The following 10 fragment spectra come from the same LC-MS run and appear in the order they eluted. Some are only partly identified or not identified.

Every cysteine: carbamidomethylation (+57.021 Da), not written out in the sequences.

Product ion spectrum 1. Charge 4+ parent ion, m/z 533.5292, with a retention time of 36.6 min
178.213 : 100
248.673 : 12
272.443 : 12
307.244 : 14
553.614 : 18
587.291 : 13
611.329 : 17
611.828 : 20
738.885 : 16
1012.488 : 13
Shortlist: {"HFGK[GG]APGTPHSHTKPYVR": "60%"}
Fragment matches:
178.213 : 100 "unassigned"
248.673 : 12 "unassigned"
272.443 : 12 "unassigned"
307.244 : 14 "unassigned"
553.614 : 18 "unassigned"
587.291 : 13 "unassigned"
611.329 : 17 "y10^2+"
611.828 : 20 "y10^2+ M+1"
738.885 : 16 "y13^2+"
1012.488 : 13 "unassigned"

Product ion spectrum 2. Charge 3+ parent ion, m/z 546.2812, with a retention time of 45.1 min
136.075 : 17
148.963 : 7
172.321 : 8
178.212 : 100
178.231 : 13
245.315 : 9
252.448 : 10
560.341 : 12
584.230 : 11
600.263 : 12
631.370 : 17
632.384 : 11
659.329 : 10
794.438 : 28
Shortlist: {"QGDTQAK[GG]YAVNSIK": "60%"}
Fragment matches:
136.075 : 17 "immonium Y"
148.963 : 7 "unassigned"
172.321 : 8 "unassigned"
178.212 : 100 "unassigned"
178.231 : 13 "unassigned"
245.315 : 9 "unassigned"
252.448 : 10 "unassigned"
560.341 : 12 "y5"
584.230 : 11 "b6-NH3"
600.263 : 12 "unassigned"
631.370 : 17 "y6"
632.384 : 11 "unassigned"
659.329 : 10 "unassigned"
794.438 : 28 "y7"

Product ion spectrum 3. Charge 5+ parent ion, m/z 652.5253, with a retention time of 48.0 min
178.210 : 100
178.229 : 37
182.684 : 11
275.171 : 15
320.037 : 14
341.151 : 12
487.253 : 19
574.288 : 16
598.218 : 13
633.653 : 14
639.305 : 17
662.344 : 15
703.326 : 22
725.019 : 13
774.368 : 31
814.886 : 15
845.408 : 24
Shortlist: {"KESKEEETSIDVAGKPNEVTK[GG]AAESPDQK": "30%", "KESK[GG]EEETSIDVAGKPNEVTKAAESPDQK": "10%", "KESKEEETSIDVAGK[GG]PNEVTKAAESPDQK": "10%", "K[GG]ESKEEETSIDVAGKPNEVTKAAESPDQK": "5%"}
Localization is not certain.
Fragment matches, taking the likeliest candidate:
178.210 : 100 "unassigned"
178.229 : 37 "unassigned"
182.684 : 11 "unassigned"
275.171 : 15 "y2"
320.037 : 14 "unassigned"
341.151 : 12 "unassigned"
487.253 : 19 "y4"
574.288 : 16 "y5"
598.218 : 13 "unassigned"
633.653 : 14 "unassigned"
639.305 : 17 "unassigned"
662.344 : 15 "unassigned"
703.326 : 22 "y6"
725.019 : 13 "unassigned"
774.368 : 31 "y7"
814.886 : 15 "unassigned"
845.408 : 24 "y8"

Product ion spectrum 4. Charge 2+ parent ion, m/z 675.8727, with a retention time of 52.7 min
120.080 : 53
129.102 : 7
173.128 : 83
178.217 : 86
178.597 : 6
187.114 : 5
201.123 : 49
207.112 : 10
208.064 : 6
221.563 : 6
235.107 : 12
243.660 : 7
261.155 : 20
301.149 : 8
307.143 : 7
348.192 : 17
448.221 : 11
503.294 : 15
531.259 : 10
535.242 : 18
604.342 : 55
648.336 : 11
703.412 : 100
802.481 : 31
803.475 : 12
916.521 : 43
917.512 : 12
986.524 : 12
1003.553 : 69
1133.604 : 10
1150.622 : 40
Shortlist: {"SLFSNVVTK[GG]NK": "99%"}
Mods: a diglycine remnant of ubiquitin on K9 | Calculated mass: 1349.7303 Da | Intensity explained: 80%
Fragment matches:
120.080 : 53 "immonium F"
129.102 : 7 "y1-H2O"
173.128 : 83 "a2"
178.217 : 86 "unassigned"
178.597 : 6 "unassigned"
187.114 : 5 "unassigned"
201.123 : 49 "b2"
207.112 : 10 "internal-FS-CO"
208.064 : 6 "unassigned"
221.563 : 6 "unassigned"
235.107 : 12 "internal-FS"
243.660 : 7 "unassigned"
261.155 : 20 "y2"
301.149 : 8 "internal-SNV"
307.143 : 7 "unassigned"
348.192 : 17 "b3"
448.221 : 11 "internal-FSNV"
503.294 : 15 "y3"
531.259 : 10 "b5-H2O"
535.242 : 18 "unassigned"
604.342 : 55 "y4"
648.336 : 11 "b6"
703.412 : 100 "y5"
802.481 : 31 "y6"
803.475 : 12 "unassigned"
916.521 : 43 "y7"
917.512 : 12 "unassigned"
986.524 : 12 "y8-NH3"
1003.553 : 69 "y8"
1133.604 : 10 "y9-NH3"
1150.622 : 40 "y9"

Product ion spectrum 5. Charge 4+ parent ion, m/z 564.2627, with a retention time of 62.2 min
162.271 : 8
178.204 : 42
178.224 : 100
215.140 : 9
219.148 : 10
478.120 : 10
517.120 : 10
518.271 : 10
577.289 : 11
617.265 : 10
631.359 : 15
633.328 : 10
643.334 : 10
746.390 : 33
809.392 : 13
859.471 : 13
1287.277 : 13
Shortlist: {"GDSK[GG]KDDEENYLDLFSHK": "30%", "GDSKK[GG]DDEENYLDLFSHK": "30%"}
Localization is not certain.
Fragment matches, taking the likeliest candidate:
162.271 : 8 "unassigned"
178.204 : 42 "unassigned"
178.224 : 100 "unassigned"
215.140 : 9 "unassigned"
219.148 : 10 "unassigned"
478.120 : 10 "unassigned"
517.120 : 10 "unassigned"
518.271 : 10 "y4"
577.289 : 11 "unassigned"
617.265 : 10 "unassigned"
631.359 : 15 "y5"
633.328 : 10 "unassigned"
643.334 : 10 "unassigned"
746.390 : 33 "y6"
809.392 : 13 "unassigned"
859.471 : 13 "y7"
1287.277 : 13 "unassigned"

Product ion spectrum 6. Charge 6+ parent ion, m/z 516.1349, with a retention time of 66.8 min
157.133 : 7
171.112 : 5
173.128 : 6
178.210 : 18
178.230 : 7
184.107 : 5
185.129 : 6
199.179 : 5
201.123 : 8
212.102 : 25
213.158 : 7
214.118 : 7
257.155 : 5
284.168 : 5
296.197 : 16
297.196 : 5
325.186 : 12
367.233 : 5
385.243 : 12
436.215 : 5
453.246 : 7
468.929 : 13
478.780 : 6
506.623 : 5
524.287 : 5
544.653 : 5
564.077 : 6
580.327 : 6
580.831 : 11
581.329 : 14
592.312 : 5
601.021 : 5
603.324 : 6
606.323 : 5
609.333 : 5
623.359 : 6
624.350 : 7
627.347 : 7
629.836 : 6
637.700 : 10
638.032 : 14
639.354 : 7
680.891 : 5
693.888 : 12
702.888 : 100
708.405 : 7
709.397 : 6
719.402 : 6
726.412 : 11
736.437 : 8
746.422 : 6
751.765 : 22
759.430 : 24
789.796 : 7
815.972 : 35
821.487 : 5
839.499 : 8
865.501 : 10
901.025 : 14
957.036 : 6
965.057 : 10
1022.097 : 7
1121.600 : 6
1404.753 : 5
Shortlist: {"VTIAQGGVLPNIQAVLLPKKTESHHK[GG]AK": "35%", "VTIAQGGVLPNIQAVLLPK[GG]KTESHHKAK": "30%", "VTIAQGGVLPNIQAVLLPKK[GG]TESHHKAK": "20%"}
Localization is not certain.
Fragment matches, taking the likeliest candidate:
157.133 : 7 "internal-IA-CO"
171.112 : 5 "internal-AV"
173.128 : 6 "a2"
178.210 : 18 "unassigned"
178.230 : 7 "unassigned"
184.107 : 5 "internal-PN-CO"
185.129 : 6 "internal-IA"
199.179 : 5 "unassigned"
201.123 : 8 "b2"
212.102 : 25 "internal-PN"
213.158 : 7 "internal-VL"
214.118 : 7 "internal-GGV"
257.155 : 5 "unassigned"
284.168 : 5 "unassigned"
296.197 : 16 "b3-H2O"
297.196 : 5 "unassigned"
325.186 : 12 "internal-LPN"
367.233 : 5 "b4-H2O"
385.243 : 12 "b4"
436.215 : 5 "unassigned"
453.246 : 7 "internal-PNIQ"
468.929 : 13 "y11^3+"
478.780 : 6 "unassigned"
506.623 : 5 "y12^3+"
524.287 : 5 "unassigned"
544.653 : 5 "unassigned"
564.077 : 6 "unassigned"
580.327 : 6 "y4-NH3"
580.831 : 11 "unassigned"
581.329 : 14 "unassigned"
592.312 : 5 "unassigned"
601.021 : 5 "y15^3+"
603.324 : 6 "unassigned"
606.323 : 5 "unassigned"
609.333 : 5 "b7-H2O"
623.359 : 6 "unassigned"
624.350 : 7 "unassigned"
627.347 : 7 "b7"
629.836 : 6 "unassigned"
637.700 : 10 "unassigned"
638.032 : 14 "unassigned"
639.354 : 7 "unassigned"
680.891 : 5 "unassigned"
693.888 : 12 "y11-H2O^2+"
702.888 : 100 "y11^2+"
708.405 : 7 "b8-H2O"
709.397 : 6 "b8-NH3"
719.402 : 6 "unassigned"
726.412 : 11 "b8"
736.437 : 8 "unassigned"
746.422 : 6 "unassigned"
751.765 : 22 "y19^3+"
759.430 : 24 "y12^2+"
789.796 : 7 "unassigned"
815.972 : 35 "y13^2+"
821.487 : 5 "b9-H2O"
839.499 : 8 "b9"
865.501 : 10 "y14^2+"
901.025 : 14 "y15^2+"
957.036 : 6 "unassigned"
965.057 : 10 "y16^2+"
1022.097 : 7 "unassigned"
1121.600 : 6 "unassigned"
1404.753 : 5 "y11"

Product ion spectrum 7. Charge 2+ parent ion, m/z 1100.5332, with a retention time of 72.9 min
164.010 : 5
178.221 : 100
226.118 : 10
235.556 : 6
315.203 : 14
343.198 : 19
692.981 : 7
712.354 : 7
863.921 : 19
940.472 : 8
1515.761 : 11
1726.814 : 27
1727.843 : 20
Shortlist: {"ATAVMPDGQFK[GG]DISLSDYK": "60%"}
Fragment matches:
164.010 : 5 "unassigned"
178.221 : 100 "unassigned"
226.118 : 10 "b3-H2O"
235.556 : 6 "unassigned"
315.203 : 14 "a4"
343.198 : 19 "b4"
692.981 : 7 "unassigned"
712.354 : 7 "y6"
863.921 : 19 "y14^2+"
940.472 : 8 "y8"
1515.761 : 11 "unassigned"
1726.814 : 27 "y14"
1727.843 : 20 "unassigned"

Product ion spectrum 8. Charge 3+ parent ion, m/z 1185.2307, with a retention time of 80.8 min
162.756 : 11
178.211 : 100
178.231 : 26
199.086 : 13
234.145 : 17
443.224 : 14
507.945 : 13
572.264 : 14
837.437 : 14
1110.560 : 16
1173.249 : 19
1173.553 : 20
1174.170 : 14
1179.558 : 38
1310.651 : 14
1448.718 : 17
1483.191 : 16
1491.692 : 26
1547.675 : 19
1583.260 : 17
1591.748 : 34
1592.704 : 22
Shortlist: {"K[GG]EAESCDCLQGFQLTHSLGGGTGSGMGTLLISK": "30%", "K[GG]EAESCDCLQGFQLTHSLGGGTGSGMGTLLLSK": "30%"}
Mass alone cannot separate the I and L versions.
Fragment matches, taking the likeliest candidate:
162.756 : 11 "unassigned"
178.211 : 100 "unassigned"
178.231 : 26 "unassigned"
199.086 : 13 "unassigned"
234.145 : 17 "y2"
443.224 : 14 "b3"
507.945 : 13 "unassigned"
572.264 : 14 "b4"
837.437 : 14 "unassigned"
1110.560 : 16 "unassigned"
1173.249 : 19 "unassigned"
1173.553 : 20 "unassigned"
1174.170 : 14 "unassigned"
1179.558 : 38 "precursor-NH3^3+"
1310.651 : 14 "y26^2+"
1448.718 : 17 "unassigned"
1483.191 : 16 "y29-NH3^2+"
1491.692 : 26 "y29^2+"
1547.675 : 19 "b29^2+"
1583.260 : 17 "y31-NH3^2+"
1591.748 : 34 "y31^2+"
1592.704 : 22 "unassigned"

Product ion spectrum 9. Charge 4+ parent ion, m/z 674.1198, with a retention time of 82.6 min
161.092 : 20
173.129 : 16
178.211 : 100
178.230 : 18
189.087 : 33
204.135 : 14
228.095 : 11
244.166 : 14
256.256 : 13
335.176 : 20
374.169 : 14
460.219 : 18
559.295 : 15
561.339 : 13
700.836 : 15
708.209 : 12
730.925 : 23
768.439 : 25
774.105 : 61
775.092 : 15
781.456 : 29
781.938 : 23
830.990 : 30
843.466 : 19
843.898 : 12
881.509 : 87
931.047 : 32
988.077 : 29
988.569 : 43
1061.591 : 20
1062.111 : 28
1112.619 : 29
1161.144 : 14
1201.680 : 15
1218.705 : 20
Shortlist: {"STGGAPTFNVTVTK[GG]TDKTLVLLMGK": "90%", "STGGAPTFNVTVTKTDK[GG]TLVLLMGK": "5%"}
Localization is not certain.
Mods: a diglycine remnant of ubiquitin on K14 | Calculated mass: 2692.4470 Da | Intensity explained: 54%
Fragment matches, taking the likeliest candidate:
161.092 : 20 "a2"
173.129 : 16 "unassigned"
178.211 : 100 "unassigned"
178.230 : 18 "unassigned"
189.087 : 33 "b2"
204.135 : 14 "y2"
228.095 : 11 "b3-H2O"
244.166 : 14 "unassigned"
256.256 : 13 "unassigned"
335.176 : 20 "y3"
374.169 : 14 "b5"
460.219 : 18 "internal-PTFN"
559.295 : 15 "unassigned"
561.339 : 13 "y5"
700.836 : 15 "unassigned"
708.209 : 12 "unassigned"
730.925 : 23 "y12^2+"
768.439 : 25 "unassigned"
774.105 : 61 "y20^3+"
775.092 : 15 "unassigned"
781.456 : 29 "y13^2+"
781.938 : 23 "unassigned"
830.990 : 30 "y14^2+"
843.466 : 19 "unassigned"
843.898 : 12 "unassigned"
881.509 : 87 "y15^2+"
931.047 : 32 "y16^2+"
988.077 : 29 "y17^2+"
988.569 : 43 "unassigned"
1061.591 : 20 "y18^2+"
1062.111 : 28 "unassigned"
1112.619 : 29 "unassigned"
1161.144 : 14 "unassigned"
1201.680 : 15 "y11-NH3"
1218.705 : 20 "y11"

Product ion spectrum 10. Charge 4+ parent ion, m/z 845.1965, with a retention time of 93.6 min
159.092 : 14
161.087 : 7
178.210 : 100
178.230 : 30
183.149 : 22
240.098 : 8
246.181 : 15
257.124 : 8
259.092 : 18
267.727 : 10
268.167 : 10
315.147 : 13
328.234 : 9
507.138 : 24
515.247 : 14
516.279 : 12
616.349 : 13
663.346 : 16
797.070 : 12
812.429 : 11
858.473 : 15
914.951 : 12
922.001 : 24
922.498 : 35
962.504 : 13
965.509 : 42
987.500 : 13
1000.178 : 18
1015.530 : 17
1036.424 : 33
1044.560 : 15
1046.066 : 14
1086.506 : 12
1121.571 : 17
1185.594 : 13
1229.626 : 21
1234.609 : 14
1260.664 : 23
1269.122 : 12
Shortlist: {"IGPILDTNALQGEVKPVLQK[GG]LGQDEDMDVK": "55%"}
Fragment matches:
159.092 : 14 "unassigned"
161.087 : 7 "unassigned"
178.210 : 100 "unassigned"
178.230 : 30 "unassigned"
183.149 : 22 "unassigned"
240.098 : 8 "unassigned"
246.181 : 15 "y2"
257.124 : 8 "unassigned"
259.092 : 18 "unassigned"
267.727 : 10 "unassigned"
268.167 : 10 "b3"
315.147 : 13 "unassigned"
328.234 : 9 "unassigned"
507.138 : 24 "unassigned"
515.247 : 14 "unassigned"
516.279 : 12 "unassigned"
616.349 : 13 "unassigned"
663.346 : 16 "unassigned"
797.070 : 12 "unassigned"
812.429 : 11 "unassigned"
858.473 : 15 "unassigned"
914.951 : 12 "y15^2+"
922.001 : 24 "unassigned"
922.498 : 35 "unassigned"
962.504 : 13 "unassigned"
965.509 : 42 "unassigned"
987.500 : 13 "unassigned"
1000.178 : 18 "unassigned"
1015.530 : 17 "unassigned"
1036.424 : 33 "y9"
1044.560 : 15 "unassigned"
1046.066 : 14 "unassigned"
1086.506 : 12 "unassigned"
1121.571 : 17 "y19^2+"
1185.594 : 13 "y20^2+"
1229.626 : 21 "unassigned"
1234.609 : 14 "unassigned"
1260.664 : 23 "unassigned"
1269.122 : 12 "unassigned"

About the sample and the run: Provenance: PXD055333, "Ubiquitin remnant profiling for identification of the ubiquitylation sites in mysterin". The sample is from Homo sapiens. Experimental condition: strain: HEK293T; material: cells; genotype: mysterin ATPase mutant (K2426A/K2775A) overexpression; extract: K-ε-GG ubiquitin remnant peptide enrichment. enzyme=trypsin. Run on Orbitrap Fusion Lumos, fragmented with HCD.